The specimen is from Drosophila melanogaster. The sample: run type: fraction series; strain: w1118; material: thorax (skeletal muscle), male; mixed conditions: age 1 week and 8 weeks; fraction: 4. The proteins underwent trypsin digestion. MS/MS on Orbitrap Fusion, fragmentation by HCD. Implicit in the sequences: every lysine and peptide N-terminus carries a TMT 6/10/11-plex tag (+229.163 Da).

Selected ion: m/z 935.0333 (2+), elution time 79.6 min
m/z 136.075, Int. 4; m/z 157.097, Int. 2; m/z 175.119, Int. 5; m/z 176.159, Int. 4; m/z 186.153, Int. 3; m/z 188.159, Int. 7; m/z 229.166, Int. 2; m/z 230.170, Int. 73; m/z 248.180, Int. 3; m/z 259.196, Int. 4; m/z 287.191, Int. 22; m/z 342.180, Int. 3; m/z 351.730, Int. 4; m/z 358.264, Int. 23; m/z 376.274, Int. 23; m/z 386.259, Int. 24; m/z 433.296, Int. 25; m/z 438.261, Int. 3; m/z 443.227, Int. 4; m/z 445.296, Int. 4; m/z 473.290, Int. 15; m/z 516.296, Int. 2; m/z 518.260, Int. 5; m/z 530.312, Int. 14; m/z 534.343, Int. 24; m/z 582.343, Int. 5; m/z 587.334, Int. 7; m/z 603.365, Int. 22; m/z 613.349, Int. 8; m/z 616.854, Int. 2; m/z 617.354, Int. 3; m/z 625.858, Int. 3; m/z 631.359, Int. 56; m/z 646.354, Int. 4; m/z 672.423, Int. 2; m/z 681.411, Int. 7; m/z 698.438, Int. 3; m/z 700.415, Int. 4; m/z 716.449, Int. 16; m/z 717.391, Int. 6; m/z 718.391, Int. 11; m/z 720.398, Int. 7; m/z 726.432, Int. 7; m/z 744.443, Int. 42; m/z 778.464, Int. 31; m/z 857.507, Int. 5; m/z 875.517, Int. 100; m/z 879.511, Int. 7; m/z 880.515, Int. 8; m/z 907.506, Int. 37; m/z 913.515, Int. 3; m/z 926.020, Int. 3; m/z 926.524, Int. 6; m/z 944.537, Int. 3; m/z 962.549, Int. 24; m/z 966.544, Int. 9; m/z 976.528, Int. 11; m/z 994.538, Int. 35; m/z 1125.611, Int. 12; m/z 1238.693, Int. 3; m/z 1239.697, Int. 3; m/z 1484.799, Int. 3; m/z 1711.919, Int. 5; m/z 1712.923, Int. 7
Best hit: GVSGTIYSPPFTGK, probability 90%
PTMs: only the fixed ones; Calculated monoisotopic mass: 1868.0449 Da; Share of listed intensity explained: 85%; Backbone bonds with an ion: 13 of 13; From protein: Tetratricopeptide repeat domain 7, isoform A (Ttc7, Q7KN74); Residues: 304-317; Observed mass: 1868.052 Da; Order not shown by the fragments: none
Fragment matches: 875.517: y6, 230.170: whole tag, 631.359: b5, 744.443: b6, 907.506: b7, 994.538: b8, 778.464: y5, 433.296: y2, 534.343: y3, 386.259: b2, 962.549: y7, 358.264: a2, 376.274: y1, 603.365: a5, 287.191: b1, 716.449: a6, 473.290: b3, 530.312: b4, 1125.611: y8, 976.528: b8-H2O, 966.544: a8, 613.349: b5-H2O, 681.411: y4, 879.511: a7, 726.432: b6-H2O, 926.524: precursor-H2O 2+ iso1, 857.507: y6-H2O, 443.227: internal PPFT, 445.296: a3, 259.196: a1, 136.075: immonium Y, 1239.697: y9 iso1, 1238.693: y9, 342.180: internal PPF, 944.537: y7-H2O, 926.020: precursor-H2O 2+